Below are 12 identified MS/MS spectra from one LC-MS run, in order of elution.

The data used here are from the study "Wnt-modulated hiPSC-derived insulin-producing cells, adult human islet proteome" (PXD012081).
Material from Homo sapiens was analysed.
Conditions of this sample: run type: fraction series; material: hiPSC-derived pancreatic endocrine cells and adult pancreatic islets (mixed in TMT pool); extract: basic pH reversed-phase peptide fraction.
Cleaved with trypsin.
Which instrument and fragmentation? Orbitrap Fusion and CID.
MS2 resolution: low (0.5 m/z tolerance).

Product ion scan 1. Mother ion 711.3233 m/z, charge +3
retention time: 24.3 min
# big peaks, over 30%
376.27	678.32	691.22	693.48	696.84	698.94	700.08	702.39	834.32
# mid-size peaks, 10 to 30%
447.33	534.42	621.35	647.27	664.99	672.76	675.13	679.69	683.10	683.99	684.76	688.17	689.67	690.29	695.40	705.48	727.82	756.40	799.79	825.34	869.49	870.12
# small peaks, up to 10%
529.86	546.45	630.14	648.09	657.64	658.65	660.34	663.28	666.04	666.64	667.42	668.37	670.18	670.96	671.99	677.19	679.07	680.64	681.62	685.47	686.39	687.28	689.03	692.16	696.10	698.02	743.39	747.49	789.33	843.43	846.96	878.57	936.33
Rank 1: [+42.0106]-TAEDSTAAM[+15.9949]SSDSAAGSSAK[+229.1629]
Match probability: 0.90
Modifications: acetylation on the N-terminus, oxidation on M9 and a TMT 6/10/11-plex tag on K20; Elemental formula: C80[13C]4H139N22[15N]O39S; Precursor error: +2.6 ppm; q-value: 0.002; Source protein: RNA-binding protein 47 (RBM47, A0AV96); Organism: Homo sapiens; Order not fixed by the main ion series: T1-T6, S10-A15
Identified fragments:
y1 +K[+229.1629] 376.27
y2 +A 447.33
y3 +S 534.42
y4 +S 621.35
y5 +G 678.32
y12(2+) 672.76
y14(2+) +AA 743.39
b6 647.27
b8 +AA 789.33
b9 +M[+15.9949] 936.33
b15(2+) 727.82
b16(2+) +G 756.40
b17(2+) +S 799.79
b18(2+) +S 843.43
y5-H2O 660.34
b18-H2O(2+) 834.32
a7 690.29
precursor-H2O(3+) 705.48

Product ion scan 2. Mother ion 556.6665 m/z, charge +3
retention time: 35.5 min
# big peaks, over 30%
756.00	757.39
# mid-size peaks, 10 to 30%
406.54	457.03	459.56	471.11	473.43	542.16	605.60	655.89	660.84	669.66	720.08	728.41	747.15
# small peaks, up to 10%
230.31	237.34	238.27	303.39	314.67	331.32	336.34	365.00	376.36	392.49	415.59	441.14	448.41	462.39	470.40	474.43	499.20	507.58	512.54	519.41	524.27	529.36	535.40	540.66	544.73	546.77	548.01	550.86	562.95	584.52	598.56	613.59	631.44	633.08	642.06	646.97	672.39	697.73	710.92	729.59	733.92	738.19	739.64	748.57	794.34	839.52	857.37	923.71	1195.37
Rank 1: [+229.1629]-GPEANLEVRPK[+229.1629]
Match probability: 0.90
Modifications: a TMT 6/10/11-plex tag on the N-terminus and a TMT 6/10/11-plex tag on K11; Elemental formula: C68[13C]8H128N18[15N]2O21; Precursor error: +0.3 ppm; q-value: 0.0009; Order not fixed by the main ion series: G1-A4, N5-L6, V8-R9
Identified fragments:
y1 +K[+229.1629] 376.36
y2 +P 473.43
y2(2+) 237.34
y4 +VR 728.41
y4(2+) 365.00
b4 584.52
b6(2+) +NL 406.54
b7(2+) +E 471.11
b9(2+) +VR 598.56
precursor-H2O(3+) 550.86
y2 13C 474.43
y4 13C 729.59

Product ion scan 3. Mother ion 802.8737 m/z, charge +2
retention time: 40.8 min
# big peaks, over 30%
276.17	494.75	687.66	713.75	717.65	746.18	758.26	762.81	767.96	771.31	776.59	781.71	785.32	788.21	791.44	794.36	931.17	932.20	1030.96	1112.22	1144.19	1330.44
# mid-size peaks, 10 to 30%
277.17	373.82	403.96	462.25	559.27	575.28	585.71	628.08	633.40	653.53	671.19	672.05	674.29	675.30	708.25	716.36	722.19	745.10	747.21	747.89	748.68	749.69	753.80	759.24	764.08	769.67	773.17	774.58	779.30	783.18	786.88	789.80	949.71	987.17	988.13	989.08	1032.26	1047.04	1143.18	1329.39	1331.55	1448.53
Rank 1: [+229.1629]-AEEWGEPDADTR
Match probability: 0.90
Modifications: a TMT 6/10/11-plex tag on the N-terminus; Elemental formula: C65[13C]4H102N17[15N]O26; Precursor error: +0.7 ppm; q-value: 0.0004; Source protein: LanC-like protein 3 (LANCL3, Q6ZV70); Organism: Homo sapiens; Order not fixed by the main ion series: A1-E3, G5-E6, P7-D8, A9-D10, T11-R12
Identified fragments:
y2 +TR 276.17
y4 +AD 462.25
y6 +PD 674.29
b3 +[+229.1629]-AEE 559.27
b4 +W 745.10
b6 +GE 931.17
b10 1329.39
y6 13C 675.30

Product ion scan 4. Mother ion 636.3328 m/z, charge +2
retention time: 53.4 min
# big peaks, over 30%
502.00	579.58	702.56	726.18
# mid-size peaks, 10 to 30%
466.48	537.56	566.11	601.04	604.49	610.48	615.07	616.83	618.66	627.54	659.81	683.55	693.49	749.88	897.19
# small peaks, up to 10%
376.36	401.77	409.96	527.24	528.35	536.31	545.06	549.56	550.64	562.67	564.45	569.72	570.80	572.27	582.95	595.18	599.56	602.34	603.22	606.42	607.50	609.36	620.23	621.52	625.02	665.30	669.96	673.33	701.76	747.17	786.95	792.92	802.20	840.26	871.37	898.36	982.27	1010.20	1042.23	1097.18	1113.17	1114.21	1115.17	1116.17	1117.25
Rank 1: [+229.1629]-GNYEFGISR
Match probability: 0.90
Modifications: a TMT 6/10/11-plex tag on the N-terminus; Elemental formula: C54[13C]4H87N14[15N]O17; Precursor error: +0.1 ppm; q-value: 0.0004; Source protein: Intraflagellar transport protein 70A (IFT70A, Q86WT1); Organism: Homo sapiens; Order not fixed by the main ion series: G1-Y3, F5-R9
Identified fragments:
y5 579.58
b3 +[+229.1629]-GNY 564.45
b4 +E 693.49
a3 536.31
precursor-H2O(2+) 627.54

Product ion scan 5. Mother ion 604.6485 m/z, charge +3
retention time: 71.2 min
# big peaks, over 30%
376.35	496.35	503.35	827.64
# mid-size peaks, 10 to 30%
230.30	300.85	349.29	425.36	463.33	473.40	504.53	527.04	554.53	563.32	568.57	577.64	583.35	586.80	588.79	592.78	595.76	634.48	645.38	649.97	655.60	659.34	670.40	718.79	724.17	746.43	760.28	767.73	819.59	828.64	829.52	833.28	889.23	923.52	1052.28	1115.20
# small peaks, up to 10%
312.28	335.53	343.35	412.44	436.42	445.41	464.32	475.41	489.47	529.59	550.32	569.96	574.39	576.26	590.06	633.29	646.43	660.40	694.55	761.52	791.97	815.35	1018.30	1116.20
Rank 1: [+229.1629]-LC[+57.0215]PPPEETYALHR
Match probability: 0.99
Modifications: a TMT 6/10/11-plex tag on the N-terminus and carbamidomethylation on C2; Elemental formula: C78[13C]4H127N20[15N]O23S; Precursor error: -0.1 ppm; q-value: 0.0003; Source protein: Atypical kinase COQ8B, mitochondrial (COQ8B, Q96D53); Organism: Homo sapiens; Order not fixed by the main ion series: none
Identified fragments:
y2 +HR 312.28
y3 +L 425.36
y4 +A 496.35
y5 +Y 659.34
y6 +T 760.28
y7(2+) +E 445.41
y8 +E 1018.30
y11(2+) +PPP 655.60
b1 +[+229.1629]-L 343.35
b2 +C[+57.0215] 503.35
b6 923.52
b7(2+) +E 527.04
b8(2+) +T 577.64
b10(2+) +YA 694.55
b12(2+) +LH 819.59
b9-H2O(2+) 649.97
b2 13C 504.53
y5 13C 660.40

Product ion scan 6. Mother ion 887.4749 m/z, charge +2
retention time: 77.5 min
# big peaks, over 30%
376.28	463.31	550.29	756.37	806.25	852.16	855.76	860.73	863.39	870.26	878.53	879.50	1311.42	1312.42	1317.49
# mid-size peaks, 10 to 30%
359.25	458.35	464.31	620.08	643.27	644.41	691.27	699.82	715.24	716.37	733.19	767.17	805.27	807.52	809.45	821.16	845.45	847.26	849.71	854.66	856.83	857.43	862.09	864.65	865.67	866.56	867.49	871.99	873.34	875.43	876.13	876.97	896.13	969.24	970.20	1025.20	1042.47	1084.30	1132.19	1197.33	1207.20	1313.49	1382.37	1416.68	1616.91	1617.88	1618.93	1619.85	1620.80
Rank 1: [+229.1629]-EVGGAYYNLDSK[+229.1629]
Match probability: 0.99
Modifications: a TMT 6/10/11-plex tag on the N-terminus and a TMT 6/10/11-plex tag on K12; Elemental formula: C74[13C]8H126N16[15N]2O25; Precursor error: +0.1 ppm; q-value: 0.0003; Source protein: Josephin-1 (JOSD1, Q15040); Organism: Homo sapiens; Order not fixed by the main ion series: G3-A5, L9-D10
Identified fragments:
y1 +K[+229.1629] 376.28
y2 +S 463.31
y4 +LD 691.27
y5 +N 805.27
b1 +[+229.1629]-E 359.25
b2 +V 458.35
b5 +GGA 643.27
b6 +Y 806.25
b7 +Y 969.24
b10 +NLD 1311.42
precursor-H2O(2+) 878.53
y2 13C 464.31
b7 13C 970.20

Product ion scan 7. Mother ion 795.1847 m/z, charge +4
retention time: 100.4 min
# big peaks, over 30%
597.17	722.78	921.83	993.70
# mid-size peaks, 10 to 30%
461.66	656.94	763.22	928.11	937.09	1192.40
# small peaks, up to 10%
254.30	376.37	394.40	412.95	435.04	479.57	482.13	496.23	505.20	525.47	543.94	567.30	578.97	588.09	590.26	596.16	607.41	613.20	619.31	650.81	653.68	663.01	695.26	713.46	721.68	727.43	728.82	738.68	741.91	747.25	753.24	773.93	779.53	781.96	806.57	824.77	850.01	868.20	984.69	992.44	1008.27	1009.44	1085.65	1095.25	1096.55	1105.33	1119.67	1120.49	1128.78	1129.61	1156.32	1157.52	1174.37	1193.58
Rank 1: [+229.1629]-NQSPTEAEK[+229.1629]PASSSLPSSPPPQLLTR
Match probability: 0.90
Modifications: a TMT 6/10/11-plex tag on the N-terminus and a TMT 6/10/11-plex tag on K9; Elemental formula: C132[13C]8H231N35[15N]2O46; Precursor error: +0.4 ppm; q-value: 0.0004; Source protein: Nuclear pore complex protein Nup88 (NUP88, Q99567); Organism: Homo sapiens; Order not fixed by the main ion series: N1-K9, P10-S14, P16-S17, P21-R26
Identified fragments:
y6 727.43
y7 +P 824.77
y7(2+) 412.95
y8 +P 921.83
y8(2+) 461.66
y11(2+) +PSS 597.17
b9(2+) 722.78
b14(2+) 937.09
b15(2+) +L 993.70
b17(2+) +PS 1085.65
b14-H2O(2+) 928.11
b15-H2O(2+) 984.69

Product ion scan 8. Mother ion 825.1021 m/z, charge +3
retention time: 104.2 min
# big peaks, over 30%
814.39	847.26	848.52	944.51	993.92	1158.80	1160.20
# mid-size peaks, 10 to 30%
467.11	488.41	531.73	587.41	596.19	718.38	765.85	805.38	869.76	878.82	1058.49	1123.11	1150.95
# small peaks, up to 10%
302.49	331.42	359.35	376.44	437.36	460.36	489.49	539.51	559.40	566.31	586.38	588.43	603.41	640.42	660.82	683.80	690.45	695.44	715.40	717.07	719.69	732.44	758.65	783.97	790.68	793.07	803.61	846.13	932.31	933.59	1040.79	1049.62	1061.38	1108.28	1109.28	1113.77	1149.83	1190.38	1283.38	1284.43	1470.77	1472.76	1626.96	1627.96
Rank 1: [+229.1629]-EEVMEPPLEEESLEAK[+229.1629]R
Match probability: 0.99
Modifications: a TMT 6/10/11-plex tag on the N-terminus and a TMT 6/10/11-plex tag on K16; Elemental formula: C101[13C]8H179N23[15N]2O37S; Precursor error: +0.9 ppm; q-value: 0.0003; Source protein: Nestin (NES, P48681); Organism: Homo sapiens; Order not fixed by the main ion series: L8-E9, S12-L13, A15-R17
Identified fragments:
y3 +AK[+229.1629]R 603.41
y3(2+) 302.49
y4 +E 732.44
y6(2+) +SL 467.11
y7(2+) +E 531.73
y8(2+) +E 596.19
y10(2+) +LE 717.07
y11(2+) +P 765.85
y12 +P 1626.96
y12(2+) 814.39
y13(2+) +E 878.82
y15(2+) +VM 993.92
y16(2+) +E 1058.49
b1 +[+229.1629]-E 359.35
b2 +E 488.41
b3 +V 587.41
b4 +M 718.38
b5 +E 847.26
y4-NH3 715.40
y13-H2O(2+) 869.76
a1 331.42
a2 460.36
a3 559.40
a4 690.45
b2 13C 489.49
b3 13C 588.43
y12 13C 1627.96

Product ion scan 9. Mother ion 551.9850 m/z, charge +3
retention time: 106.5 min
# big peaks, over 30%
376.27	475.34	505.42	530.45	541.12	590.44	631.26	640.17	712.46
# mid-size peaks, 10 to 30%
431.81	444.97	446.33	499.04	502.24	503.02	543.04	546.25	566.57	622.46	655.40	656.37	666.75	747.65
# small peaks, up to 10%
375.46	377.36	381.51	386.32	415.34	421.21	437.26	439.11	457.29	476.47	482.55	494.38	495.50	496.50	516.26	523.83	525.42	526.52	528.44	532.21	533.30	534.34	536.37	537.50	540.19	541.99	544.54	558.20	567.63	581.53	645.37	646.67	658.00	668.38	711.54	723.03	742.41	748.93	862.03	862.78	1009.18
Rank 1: [+229.1629]-NSGTC[+57.0215]LFVAVK[+229.1629]
Match probability: 0.90
Modifications: a TMT 6/10/11-plex tag on the N-terminus, carbamidomethylation on C5 and a TMT 6/10/11-plex tag on K11; Elemental formula: C68[13C]8H126N16[15N]2O20S; Precursor error: +0.4 ppm; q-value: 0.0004; Source protein: Serine/threonine-protein kinase MRCK beta (CDC42BPB, Q9Y5S2); Organism: Homo sapiens; Order not fixed by the main ion series: N1-T4, C5-L6, V8-A9
Identified fragments:
y1 +K[+229.1629] 376.27
y2 +V 475.34
y4 +VA 645.37
y7(2+) +C[+57.0215]LF 533.30
b6(2+) 431.81
b7(2+) +F 505.42
b9(2+) +VA 590.44
b10(2+) +V 640.17
y1 13C 377.36
y2 13C 476.47

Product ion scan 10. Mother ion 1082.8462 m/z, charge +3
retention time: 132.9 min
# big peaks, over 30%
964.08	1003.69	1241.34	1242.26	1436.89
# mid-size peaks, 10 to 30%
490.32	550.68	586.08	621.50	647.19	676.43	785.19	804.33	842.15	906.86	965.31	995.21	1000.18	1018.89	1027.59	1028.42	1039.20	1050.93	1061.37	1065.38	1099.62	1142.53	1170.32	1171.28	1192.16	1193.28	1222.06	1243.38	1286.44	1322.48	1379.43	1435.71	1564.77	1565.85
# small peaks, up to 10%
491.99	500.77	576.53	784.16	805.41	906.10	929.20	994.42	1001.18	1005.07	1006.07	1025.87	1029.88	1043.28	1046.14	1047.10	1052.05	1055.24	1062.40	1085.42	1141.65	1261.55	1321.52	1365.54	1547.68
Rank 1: [+229.1629]-C[+57.0215]WAHSEVAAPC[+57.0215]ALENEDIC[+57.0215]QWNK[+229.1629]
Match probability: 0.99
Modifications: a TMT 6/10/11-plex tag on the N-terminus, carbamidomethylation on C1, carbamidomethylation on C11, carbamidomethylation on C19 and a TMT 6/10/11-plex tag on K23; Elemental formula: C134[13C]8H214N36[15N]2O43S3; Precursor error: +2.1 ppm; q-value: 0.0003; Source protein: GPI alpha-1,4-mannosyltransferase I, stabilizing subunit (PIGX, Q8TBF5); Organism: Homo sapiens; Order not fixed by the main ion series: C1-A3, S5-E6, P10-A12, I18-C19, N22-K23
Identified fragments:
y2 +NK[+229.1629] 490.32
y3 +W 676.43
y4 +Q 804.33
y8 1321.52
y9 +N 1435.71
y10 +E 1564.77
y14(2+) 1003.69
y15(2+) +A 1039.20
b3 +[+229.1629]-C[+57.0215]WA 647.19
b4 +H 784.16
b6 +SE 1000.18
b6(2+) 500.77
b7 +V 1099.62
b8 +A 1170.32
b9 +A 1241.34
b9(2+) 621.50
b12(2+) +PC[+57.0215]A 785.19
b13(2+) +L 842.15
b14(2+) +E 906.86
b16(2+) +NE 1028.42
b17(2+) +D 1085.42
b19(2+) +IC[+57.0215] 1222.06
b20(2+) +Q 1286.44
b21(2+) +W 1379.43
y10-NH3 1547.68
b16-H2O(2+) 1018.89
y4 13C 805.41
b6 13C 1001.18
b8 13C 1171.28
b9 13C 1242.26
y10 13C 1565.85

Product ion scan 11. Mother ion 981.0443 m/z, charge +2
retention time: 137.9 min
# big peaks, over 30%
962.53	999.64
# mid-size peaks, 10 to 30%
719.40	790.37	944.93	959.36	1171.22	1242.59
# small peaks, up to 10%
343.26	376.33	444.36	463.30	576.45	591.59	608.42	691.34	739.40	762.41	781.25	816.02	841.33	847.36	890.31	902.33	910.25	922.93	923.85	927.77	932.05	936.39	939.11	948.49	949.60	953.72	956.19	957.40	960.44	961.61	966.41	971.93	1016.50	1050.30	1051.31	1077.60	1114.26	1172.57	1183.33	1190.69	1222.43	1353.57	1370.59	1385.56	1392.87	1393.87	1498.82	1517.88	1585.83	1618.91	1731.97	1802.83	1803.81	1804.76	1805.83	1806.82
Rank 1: [+229.1629]-LTFQAGDPYYISK[+229.1629]
Match probability: 0.99
Modifications: a TMT 6/10/11-plex tag on the N-terminus and a TMT 6/10/11-plex tag on K13; Elemental formula: C87[13C]8H143N17[15N]2O25; Precursor error: +1.5 ppm; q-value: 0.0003; Source protein: DNA (cytosine-5)-methyltransferase 3A (DNMT3A, Q9Y6K1); Organism: Homo sapiens; Order not fixed by the main ion series: none
Identified fragments:
y1 +K[+229.1629] 376.33
y2 +S 463.30
y3 +I 576.45
y4 +Y 739.40
y5 +Y 902.33
y6 +P 999.64
y9 +AGD 1242.59
y10 +Q 1370.59
y11 +F 1517.88
y12 +T 1618.91
b1 +[+229.1629]-L 343.26
b2 +T 444.36
b4 +FQ 719.40
b5 +A 790.37
b6 +G 847.36
b7 +D 962.53
b9 +PY 1222.43
b10 +Y 1385.56
b11 +I 1498.82
b12 +S 1585.83
a4 691.34
a5 762.41

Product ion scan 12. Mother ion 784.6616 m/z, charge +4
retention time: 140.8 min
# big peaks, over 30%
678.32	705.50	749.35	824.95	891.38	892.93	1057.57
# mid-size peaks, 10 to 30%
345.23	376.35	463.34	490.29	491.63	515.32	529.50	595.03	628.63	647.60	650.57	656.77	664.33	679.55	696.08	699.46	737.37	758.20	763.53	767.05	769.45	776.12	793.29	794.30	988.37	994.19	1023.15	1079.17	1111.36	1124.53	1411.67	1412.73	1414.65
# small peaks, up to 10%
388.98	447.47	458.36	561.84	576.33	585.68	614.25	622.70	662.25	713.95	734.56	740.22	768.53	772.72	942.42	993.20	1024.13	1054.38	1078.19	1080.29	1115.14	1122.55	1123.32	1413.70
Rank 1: [+229.1629]-RC[+57.0215]TELPEK[+229.1629]LPVTTEMVEC[+57.0215]SLER
Match probability: 0.98
Modifications: a TMT 6/10/11-plex tag on the N-terminus, carbamidomethylation on C2, a TMT 6/10/11-plex tag on K8 and carbamidomethylation on C18; Elemental formula: C127[13C]8H229N33[15N]2O43S3; Precursor error: -0.2 ppm; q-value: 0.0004; Source protein: Polyunsaturated fatty acid 5-lipoxygenase (ALOX5, P09917); Organism: Homo sapiens; Order not fixed by the main ion series: R1-E4, P6-V11, C18-R22
Identified fragments:
y5 664.33
y6 +E 793.29
y17(2+) 1124.53
b4(2+) 388.98
b11(2+) 891.38
b12(2+) +T 942.42
b12(3+) 628.63
b13(3+) +T 662.25
b14(2+) +E 1057.57
b14(3+) 705.50
b15(2+) +M 1122.55
b17(3+) +VE 824.95